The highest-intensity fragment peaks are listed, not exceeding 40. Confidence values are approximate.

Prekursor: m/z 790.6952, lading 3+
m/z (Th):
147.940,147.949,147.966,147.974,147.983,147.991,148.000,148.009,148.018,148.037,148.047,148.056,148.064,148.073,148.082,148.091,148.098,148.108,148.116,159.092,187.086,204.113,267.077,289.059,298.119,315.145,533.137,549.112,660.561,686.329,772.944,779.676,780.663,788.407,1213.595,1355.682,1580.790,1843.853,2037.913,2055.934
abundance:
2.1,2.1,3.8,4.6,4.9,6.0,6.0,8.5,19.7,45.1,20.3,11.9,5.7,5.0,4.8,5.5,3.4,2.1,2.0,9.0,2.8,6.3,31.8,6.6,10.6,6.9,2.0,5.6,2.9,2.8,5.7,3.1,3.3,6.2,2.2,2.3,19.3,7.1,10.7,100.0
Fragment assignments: y12+ (1355.682); y16+ (1843.853); y18+ (2055.934); b2+ (315.145); y18-H2O+ (2037.913); b2-NH3+ (298.119); imm(W) (159.092)
Possible identities: {"WQPDTEEEYEDSSGNVVNK[Label:13C(6)15N(2)]K[Label:13C(6)15N(2)]": "60%"}
Measured neutral mass: 2369.064 Da

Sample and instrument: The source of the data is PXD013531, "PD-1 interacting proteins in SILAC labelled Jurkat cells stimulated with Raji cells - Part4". Sample: Homo sapiens. Digestion enzyme: trypsin. The instrument was Orbitrap Fusion Lumos. Processing: isotope clusters collapsed and converted to charge 1; other peaks left as measured.